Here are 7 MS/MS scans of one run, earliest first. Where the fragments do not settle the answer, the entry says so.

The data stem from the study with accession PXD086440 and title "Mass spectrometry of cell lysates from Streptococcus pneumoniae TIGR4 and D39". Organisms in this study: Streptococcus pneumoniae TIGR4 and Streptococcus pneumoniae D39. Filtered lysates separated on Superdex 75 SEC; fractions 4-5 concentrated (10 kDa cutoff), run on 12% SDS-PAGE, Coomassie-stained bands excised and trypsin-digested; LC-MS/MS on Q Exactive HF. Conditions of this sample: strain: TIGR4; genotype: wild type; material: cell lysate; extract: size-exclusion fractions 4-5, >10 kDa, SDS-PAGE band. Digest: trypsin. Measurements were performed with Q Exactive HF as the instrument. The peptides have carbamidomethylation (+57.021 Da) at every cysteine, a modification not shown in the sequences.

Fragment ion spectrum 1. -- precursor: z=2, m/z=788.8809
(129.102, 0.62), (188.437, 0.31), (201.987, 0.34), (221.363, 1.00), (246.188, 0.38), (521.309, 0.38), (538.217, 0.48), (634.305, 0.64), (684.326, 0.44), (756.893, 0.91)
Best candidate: KQDDM(ox)RHEFQVK - 60%; other - 40%
Neutral mass: 1575.747 Da
Peak assignments:
| m/z | ion |
|---|---|
| 129.102 | y1-H2O |
| 521.309 | y4 |

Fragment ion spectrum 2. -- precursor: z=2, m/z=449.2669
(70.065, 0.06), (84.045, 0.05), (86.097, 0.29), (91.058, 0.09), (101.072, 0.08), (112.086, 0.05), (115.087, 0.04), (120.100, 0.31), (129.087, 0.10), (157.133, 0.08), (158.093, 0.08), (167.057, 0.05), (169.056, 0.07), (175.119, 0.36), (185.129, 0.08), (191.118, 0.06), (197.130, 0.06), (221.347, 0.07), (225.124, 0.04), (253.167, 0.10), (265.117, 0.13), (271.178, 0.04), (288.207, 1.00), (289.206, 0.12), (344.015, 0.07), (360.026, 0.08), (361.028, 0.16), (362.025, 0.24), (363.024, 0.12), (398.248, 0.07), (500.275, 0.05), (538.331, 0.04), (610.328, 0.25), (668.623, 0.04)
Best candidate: GAIRPDIR - 90%
Calculated monoisotopic mass: 896.5192 Da | Explained intensity: 56% | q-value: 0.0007 | Neutral mass: 896.519 Da
Peak assignments:
| m/z | ion |
|---|---|
| 70.065 | imm(P) |
| 86.097 | imm(L/I) |
| 101.072 | a2 |
| 112.086 | imm(R-NH3) |
| 157.133 | internal-AI-CO |
| 158.093 | y1-NH3 |
| 175.119 | y1 |
| 185.129 | internal-AI |
| 191.118 | b4-NH3++ |
| 271.178 | y2-NH3 |
| 288.207 | y2 |
| 398.248 | b4 |
| 500.275 | y4 |
| 610.328 | b6 |

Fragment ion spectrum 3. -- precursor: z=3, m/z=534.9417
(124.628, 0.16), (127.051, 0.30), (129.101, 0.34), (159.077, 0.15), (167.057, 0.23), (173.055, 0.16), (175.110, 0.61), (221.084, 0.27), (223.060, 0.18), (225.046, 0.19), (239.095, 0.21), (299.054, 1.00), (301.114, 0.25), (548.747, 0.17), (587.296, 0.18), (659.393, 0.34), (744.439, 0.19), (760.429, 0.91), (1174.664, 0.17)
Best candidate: GDGSIGENITENLKR - 60%; other - 40%
Neutral mass: 1601.803 Da
Peak assignments:
| m/z | ion |
|---|---|
| 173.055 | b2 |
| 301.114 | internal-GEN |
| 659.393 | y5 |
| 760.429 | y6 |

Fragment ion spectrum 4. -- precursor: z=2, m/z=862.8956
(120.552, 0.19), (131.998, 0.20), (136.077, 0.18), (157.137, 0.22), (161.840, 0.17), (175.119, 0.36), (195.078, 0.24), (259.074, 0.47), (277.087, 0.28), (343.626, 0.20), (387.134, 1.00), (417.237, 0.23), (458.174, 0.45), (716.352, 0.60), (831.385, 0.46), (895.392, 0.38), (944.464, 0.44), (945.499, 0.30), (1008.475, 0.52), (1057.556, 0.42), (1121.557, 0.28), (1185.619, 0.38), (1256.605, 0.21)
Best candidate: EM(ox)QAQLLDSM(ox)ELER - 90%
Calculated monoisotopic mass: 1723.7757 Da | Explained intensity: 71% | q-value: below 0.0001 | Neutral mass: 1723.777 Da
Peak assignments:
| m/z | ion |
|---|---|
| 175.119 | y1 |
| 259.074 | b2-H2O |
| 277.087 | b2 |
| 387.134 | b3-H2O |
| 417.237 | y3 |
| 458.174 | b4-H2O |
| 716.352 | y12-NH3++ |
| 831.385 | y7-CH4SO |
| 895.392 | y7 |
| 1008.475 | y8 |
| 1057.556 | y9-CH4SO |
| 1121.557 | y9 |
| 1185.619 | y10-CH4SO |

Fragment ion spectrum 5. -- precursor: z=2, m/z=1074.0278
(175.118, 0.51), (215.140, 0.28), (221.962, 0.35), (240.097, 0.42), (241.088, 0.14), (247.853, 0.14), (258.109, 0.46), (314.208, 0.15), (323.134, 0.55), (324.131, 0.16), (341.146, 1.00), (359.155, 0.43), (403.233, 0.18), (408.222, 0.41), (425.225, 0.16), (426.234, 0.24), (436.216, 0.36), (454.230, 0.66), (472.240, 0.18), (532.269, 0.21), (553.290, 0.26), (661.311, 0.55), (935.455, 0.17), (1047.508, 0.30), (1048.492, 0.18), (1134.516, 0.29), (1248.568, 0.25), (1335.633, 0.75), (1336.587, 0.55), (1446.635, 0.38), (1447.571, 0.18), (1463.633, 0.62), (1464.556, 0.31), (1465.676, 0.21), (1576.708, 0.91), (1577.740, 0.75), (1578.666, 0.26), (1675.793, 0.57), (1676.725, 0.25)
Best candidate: EQTIVIQSNSGLTDEEIDR - 99%
Calculated monoisotopic mass: 2146.0390 Da | Explained intensity: 52% | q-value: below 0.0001 | Neutral mass: 2146.041 Da
Peak assignments:
| m/z | ion |
|---|---|
| 175.118 | y1 |
| 215.140 | internal-TI |
| 240.097 | b2-H2O |
| 258.109 | b2 |
| 314.208 | internal-TIV |
| 341.146 | b3-H2O |
| 359.155 | b3 |
| 403.233 | y3 |
| 454.230 | b4-H2O |
| 472.240 | b4 |
| 532.269 | y4 |
| 553.290 | b5-H2O |
| 661.311 | y5 |
| 1047.508 | y9 |
| 1134.516 | y10 |
| 1248.568 | y11 |
| 1446.635 | y13-NH3 |
| 1463.633 | y13 |
| 1675.793 | y15 |

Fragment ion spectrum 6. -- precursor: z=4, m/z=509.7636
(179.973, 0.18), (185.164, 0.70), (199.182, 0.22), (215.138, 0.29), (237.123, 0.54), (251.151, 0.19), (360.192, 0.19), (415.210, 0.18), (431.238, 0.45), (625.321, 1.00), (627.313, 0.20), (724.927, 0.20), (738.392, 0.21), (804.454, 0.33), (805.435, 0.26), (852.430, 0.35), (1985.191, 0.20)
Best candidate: TYLHNAEIIENIGHAANR - 90%
Calculated monoisotopic mass: 2035.0235 Da | Explained intensity: 48% | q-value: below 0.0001 | Neutral mass: 2035.025 Da
Peak assignments:
| m/z | ion |
|---|---|
| 237.123 | a2 |
| 360.192 | y3 |
| 431.238 | y4 |
| 625.321 | y6 |
| 738.392 | y7 |
| 852.430 | y8 |

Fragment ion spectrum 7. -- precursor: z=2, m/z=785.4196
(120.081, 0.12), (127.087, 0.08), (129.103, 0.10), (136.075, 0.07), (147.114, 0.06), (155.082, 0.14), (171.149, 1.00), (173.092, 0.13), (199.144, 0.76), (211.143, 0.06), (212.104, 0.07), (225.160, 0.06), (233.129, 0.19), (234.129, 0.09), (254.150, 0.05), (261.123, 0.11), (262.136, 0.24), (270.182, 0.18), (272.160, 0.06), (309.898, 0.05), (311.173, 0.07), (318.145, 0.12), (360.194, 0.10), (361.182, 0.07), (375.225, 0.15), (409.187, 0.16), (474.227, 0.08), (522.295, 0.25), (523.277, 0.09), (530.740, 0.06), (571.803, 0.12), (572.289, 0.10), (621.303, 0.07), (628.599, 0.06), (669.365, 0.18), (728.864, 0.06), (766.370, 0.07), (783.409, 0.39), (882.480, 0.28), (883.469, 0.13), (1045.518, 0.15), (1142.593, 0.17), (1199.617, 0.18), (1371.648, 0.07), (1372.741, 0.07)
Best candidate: VVATGPYVNFFLDK - 99%
Calculated monoisotopic mass: 1568.8239 Da | Explained intensity: 84% | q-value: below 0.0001 | Neutral mass: 1568.825 Da
Peak assignments:
| m/z | ion |
|---|---|
| 120.081 | imm(F) |
| 127.087 | internal-GP-CO |
| 129.103 | y1-H2O |
| 136.075 | imm(Y) |
| 147.114 | y1 |
| 155.082 | internal-GP |
| 171.149 | a2 |
| 173.092 | internal-AT |
| 199.144 | b2 |
| 233.129 | internal-PY-CO |
| 254.150 | internal-VAT-H2O |
| 261.123 | internal-PY |
| 262.136 | y2 |
| 270.182 | b3 |
| 272.160 | internal-VAT |
| 318.145 | internal-GPY |
| 360.194 | internal-PYV |
| 375.225 | y3 |
| 409.187 | internal-NFF |
| 522.295 | y4 |
| 523.277 | y8++ |
| 571.803 | y9++ |
| 621.303 | internal-PYVNF |
| 669.365 | y5 |
| 766.370 | y6-NH3 |
| 783.409 | y6 |
| 882.480 | y7 |
| 883.469 | b9-H2O |
| 1142.593 | y9 |
| 1199.617 | y10 |